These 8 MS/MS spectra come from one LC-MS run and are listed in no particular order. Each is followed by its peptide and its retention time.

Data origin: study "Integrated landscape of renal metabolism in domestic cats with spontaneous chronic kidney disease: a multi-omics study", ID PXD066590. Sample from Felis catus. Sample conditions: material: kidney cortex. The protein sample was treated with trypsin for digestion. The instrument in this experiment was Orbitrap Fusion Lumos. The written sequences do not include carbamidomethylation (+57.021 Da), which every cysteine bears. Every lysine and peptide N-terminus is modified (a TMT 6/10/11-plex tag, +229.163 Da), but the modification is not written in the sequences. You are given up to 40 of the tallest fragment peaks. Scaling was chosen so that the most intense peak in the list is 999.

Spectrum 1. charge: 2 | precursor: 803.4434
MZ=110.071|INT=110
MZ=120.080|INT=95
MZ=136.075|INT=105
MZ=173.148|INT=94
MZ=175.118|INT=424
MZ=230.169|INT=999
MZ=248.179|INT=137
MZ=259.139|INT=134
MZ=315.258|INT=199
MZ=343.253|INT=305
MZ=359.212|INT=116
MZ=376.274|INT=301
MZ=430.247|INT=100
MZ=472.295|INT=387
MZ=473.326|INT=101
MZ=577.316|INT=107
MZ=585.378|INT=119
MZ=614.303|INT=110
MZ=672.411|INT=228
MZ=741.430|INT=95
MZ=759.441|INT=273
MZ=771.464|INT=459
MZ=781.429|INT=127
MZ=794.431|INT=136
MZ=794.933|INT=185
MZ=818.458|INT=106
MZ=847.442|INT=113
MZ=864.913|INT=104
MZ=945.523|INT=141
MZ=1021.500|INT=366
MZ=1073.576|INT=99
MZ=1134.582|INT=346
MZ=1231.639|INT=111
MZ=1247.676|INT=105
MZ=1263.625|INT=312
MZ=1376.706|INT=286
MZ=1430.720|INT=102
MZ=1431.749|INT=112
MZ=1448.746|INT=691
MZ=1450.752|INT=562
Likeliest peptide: LELSSWQGTVTR, probability 99%
What each peak is:
y1	175.118
cleaved tag	230.169
y2-17	259.139
a1	315.258
b1	343.253
b2	472.295
b3	585.378
b4	672.411
b5-18	741.430
b5	759.441
precursor-18^2	794.431
precursor-17^2	794.933
y7	847.442
b6	945.523
y9	1021.500
b7	1073.576
y10	1134.582
b9	1231.639
y11	1263.625
b11	1431.749
Elution time: 115.3 minutes

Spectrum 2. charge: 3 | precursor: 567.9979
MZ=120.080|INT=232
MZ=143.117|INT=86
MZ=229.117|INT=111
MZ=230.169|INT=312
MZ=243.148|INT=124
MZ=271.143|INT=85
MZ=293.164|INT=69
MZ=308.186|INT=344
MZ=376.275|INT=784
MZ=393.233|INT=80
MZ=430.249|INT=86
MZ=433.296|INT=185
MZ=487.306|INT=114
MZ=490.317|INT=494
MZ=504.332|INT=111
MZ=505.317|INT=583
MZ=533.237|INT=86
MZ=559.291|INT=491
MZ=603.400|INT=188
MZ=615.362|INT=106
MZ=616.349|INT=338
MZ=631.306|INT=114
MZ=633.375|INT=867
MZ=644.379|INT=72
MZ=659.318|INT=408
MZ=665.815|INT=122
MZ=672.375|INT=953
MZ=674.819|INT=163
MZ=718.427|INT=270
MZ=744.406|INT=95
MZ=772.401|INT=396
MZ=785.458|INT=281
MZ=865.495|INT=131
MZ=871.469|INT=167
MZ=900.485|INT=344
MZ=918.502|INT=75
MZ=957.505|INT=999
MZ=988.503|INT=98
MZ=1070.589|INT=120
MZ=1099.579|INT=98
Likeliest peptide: GEENIVIDLGGK, probability 99%
What each peak is:
cleaved tag	230.169
y1	376.275
y2	433.296
y3	490.317
y4	603.400
b4	659.318
y5	718.427
a5	744.406
b5	772.401
b6	871.469
b8	1099.579
Elution time: 121.4 minutes

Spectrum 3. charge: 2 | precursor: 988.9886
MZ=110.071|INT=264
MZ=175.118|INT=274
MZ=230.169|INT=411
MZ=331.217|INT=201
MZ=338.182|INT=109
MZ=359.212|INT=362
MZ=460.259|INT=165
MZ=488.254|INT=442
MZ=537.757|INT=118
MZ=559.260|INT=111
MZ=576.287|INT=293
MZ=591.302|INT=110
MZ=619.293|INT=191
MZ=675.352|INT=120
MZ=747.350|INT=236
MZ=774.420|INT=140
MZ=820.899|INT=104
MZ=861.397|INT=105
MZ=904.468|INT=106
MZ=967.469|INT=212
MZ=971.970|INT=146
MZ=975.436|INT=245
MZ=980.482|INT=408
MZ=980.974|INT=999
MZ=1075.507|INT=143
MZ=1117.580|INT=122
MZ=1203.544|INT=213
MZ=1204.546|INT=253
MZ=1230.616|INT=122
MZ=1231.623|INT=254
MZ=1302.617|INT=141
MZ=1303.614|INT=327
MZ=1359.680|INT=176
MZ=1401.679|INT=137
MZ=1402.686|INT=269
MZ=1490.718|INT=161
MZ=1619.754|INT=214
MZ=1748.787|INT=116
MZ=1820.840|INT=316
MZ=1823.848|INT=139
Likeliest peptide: EEMQNNVEVVHTYR, probability 99%
What each peak is:
imm. H	110.071
y1	175.118
cleaved tag	230.169
a1	331.217
y2	338.182
b1	359.212
a2	460.259
b2	488.254
y4-17	559.260
y4	576.287
a3	591.302
b3	619.293
y5	675.352
b4	747.350
y6	774.420
b5	861.397
b6	975.436
precursor-17^2	980.482
b8	1203.544
b8 isotope	1204.546
y10	1230.616
b9	1302.617
b10	1401.679
Elution time: 35.5 minutes

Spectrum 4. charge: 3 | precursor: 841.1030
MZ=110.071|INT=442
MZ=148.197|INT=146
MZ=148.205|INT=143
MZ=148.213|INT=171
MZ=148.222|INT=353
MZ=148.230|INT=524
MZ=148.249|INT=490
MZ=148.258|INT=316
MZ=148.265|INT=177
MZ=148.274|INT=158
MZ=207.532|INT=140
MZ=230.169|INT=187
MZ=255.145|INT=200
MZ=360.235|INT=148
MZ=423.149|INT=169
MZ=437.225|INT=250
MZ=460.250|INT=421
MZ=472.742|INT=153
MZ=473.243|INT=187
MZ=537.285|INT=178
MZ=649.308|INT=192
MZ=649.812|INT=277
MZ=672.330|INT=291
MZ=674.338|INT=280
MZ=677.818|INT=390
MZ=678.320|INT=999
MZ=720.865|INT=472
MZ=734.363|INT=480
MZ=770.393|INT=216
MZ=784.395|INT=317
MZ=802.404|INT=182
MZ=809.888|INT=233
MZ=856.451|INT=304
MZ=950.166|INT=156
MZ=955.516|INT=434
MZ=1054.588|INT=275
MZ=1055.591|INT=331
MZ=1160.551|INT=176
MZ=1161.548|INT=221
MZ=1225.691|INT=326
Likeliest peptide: SGYHQAASEHGLVVIAPDTSPR, probability 99%
What each peak is:
imm. H	110.071
cleaved tag	230.169
y2-17	255.145
b6^2	437.225
y4	460.250
b7^2	472.742
b3	537.285
b10^2	649.308
b10^2 isotope	649.812
y6	672.330
b4	674.338
b11^2	677.818
b12^2	734.363
b5-18	784.395
b5	802.404
y8	856.451
y9	955.516
y10	1054.588
y10 isotope	1055.591
b9	1160.551
b9 isotope	1161.548
Elution time: 40.5 minutes

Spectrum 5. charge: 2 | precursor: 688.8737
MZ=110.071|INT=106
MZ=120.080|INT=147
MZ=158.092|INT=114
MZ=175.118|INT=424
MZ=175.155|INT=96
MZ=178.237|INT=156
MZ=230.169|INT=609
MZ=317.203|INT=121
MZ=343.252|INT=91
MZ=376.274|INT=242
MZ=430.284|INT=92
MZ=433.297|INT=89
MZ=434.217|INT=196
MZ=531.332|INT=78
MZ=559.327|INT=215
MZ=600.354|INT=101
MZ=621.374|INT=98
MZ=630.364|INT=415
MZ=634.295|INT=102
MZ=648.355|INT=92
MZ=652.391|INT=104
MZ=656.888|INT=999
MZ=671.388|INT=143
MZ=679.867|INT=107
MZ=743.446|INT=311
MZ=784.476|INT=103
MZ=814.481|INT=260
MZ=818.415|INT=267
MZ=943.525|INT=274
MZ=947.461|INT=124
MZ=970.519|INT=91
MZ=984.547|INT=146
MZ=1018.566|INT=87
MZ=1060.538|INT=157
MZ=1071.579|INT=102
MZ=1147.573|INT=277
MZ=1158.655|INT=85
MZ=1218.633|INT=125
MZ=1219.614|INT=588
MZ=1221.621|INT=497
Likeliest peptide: SLEAIAEQMR, probability 99%
What each peak is:
y1-17	158.092
y1	175.118
cleaved tag	230.169
b1	317.203
b2	430.284
y3	434.217
a3	531.332
b3	559.327
b4	630.364
y5	634.295
precursor-18^2	679.867
b5	743.446
b6	814.481
y7	818.415
b7	943.525
y8	947.461
y9	1060.538
b8	1071.579
Elution time: 108.0 minutes

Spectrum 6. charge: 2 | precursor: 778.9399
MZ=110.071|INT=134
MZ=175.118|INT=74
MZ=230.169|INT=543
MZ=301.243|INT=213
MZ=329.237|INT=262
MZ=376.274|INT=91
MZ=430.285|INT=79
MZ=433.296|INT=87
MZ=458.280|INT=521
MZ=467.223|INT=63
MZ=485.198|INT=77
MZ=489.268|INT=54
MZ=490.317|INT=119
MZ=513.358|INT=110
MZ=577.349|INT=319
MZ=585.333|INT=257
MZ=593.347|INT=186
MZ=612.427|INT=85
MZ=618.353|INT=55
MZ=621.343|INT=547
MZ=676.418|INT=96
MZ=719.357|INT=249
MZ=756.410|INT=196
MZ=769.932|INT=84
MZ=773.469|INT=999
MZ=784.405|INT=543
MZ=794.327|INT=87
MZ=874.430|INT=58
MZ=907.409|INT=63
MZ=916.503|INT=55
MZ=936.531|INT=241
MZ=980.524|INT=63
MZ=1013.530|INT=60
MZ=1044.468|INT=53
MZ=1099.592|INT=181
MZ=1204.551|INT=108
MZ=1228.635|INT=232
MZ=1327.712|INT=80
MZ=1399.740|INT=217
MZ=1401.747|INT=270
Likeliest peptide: VEYYPVSGGK, probability 99%
What each peak is:
cleaved tag	230.169
a1	301.243
b1	329.237
y1	376.274
a2	430.285
y2	433.296
b2	458.280
y3	490.317
y4	577.349
a3	593.347
b3	621.343
y5	676.418
a4	756.410
precursor-18^2	769.932
y6	773.469
b4	784.405
y7	936.531
b6	980.524
y8	1099.592
y9	1228.635
Elution time: 70.8 minutes

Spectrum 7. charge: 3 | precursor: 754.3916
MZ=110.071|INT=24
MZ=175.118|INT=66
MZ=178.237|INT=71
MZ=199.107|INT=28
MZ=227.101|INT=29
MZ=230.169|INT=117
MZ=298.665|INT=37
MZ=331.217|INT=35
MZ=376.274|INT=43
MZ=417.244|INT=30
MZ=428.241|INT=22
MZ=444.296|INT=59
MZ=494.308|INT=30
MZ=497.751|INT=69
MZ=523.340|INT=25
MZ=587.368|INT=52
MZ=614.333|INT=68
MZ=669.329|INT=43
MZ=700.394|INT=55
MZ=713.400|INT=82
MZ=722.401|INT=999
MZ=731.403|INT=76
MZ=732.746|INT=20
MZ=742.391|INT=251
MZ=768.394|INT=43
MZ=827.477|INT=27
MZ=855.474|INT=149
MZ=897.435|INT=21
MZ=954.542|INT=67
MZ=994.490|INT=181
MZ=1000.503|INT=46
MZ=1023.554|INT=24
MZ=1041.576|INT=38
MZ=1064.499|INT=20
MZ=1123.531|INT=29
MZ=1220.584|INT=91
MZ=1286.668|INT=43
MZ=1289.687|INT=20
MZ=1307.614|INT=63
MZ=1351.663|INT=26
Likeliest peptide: GPTEQLVSPEPEVHDIER, probability 99%
What each peak is:
imm. H	110.071
y1	175.118
cleaved tag	230.169
y3	417.244
y8^2	497.751
b4	614.333
y5	669.329
b5	742.391
y6	768.394
a6	827.477
b6	855.474
y7	897.435
b7	954.542
y8	994.490
b8-18	1023.554
b8	1041.576
y9	1123.531
y10	1220.584
y11	1307.614
Elution time: 71.7 minutes

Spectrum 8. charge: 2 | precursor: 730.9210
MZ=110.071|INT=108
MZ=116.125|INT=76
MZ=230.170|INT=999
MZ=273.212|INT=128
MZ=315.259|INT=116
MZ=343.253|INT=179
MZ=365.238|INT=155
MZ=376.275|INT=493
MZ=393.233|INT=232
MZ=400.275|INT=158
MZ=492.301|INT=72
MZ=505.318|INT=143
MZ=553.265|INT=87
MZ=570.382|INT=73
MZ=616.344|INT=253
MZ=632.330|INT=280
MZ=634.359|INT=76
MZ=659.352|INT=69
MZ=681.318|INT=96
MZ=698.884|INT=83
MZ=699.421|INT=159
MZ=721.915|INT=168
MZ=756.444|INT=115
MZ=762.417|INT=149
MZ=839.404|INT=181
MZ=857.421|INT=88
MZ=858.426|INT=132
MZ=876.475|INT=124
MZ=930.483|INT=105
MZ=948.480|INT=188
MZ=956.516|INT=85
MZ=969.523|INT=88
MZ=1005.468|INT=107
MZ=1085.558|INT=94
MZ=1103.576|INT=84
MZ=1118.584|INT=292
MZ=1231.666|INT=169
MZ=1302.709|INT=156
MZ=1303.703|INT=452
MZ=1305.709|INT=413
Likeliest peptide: LGLGEGAEEK, probability 99%
What each peak is:
cleaved tag	230.170
a1	315.259
b1	343.253
y1	376.275
b2	400.275
y2	505.318
b4	570.382
y3-18	616.344
y3	634.359
b5	699.421
precursor-18^2	721.915
b6	756.444
y5	762.417
y7	948.480
b8	956.516
b9	1085.558
y9	1118.584
Elution time: 61.9 minutes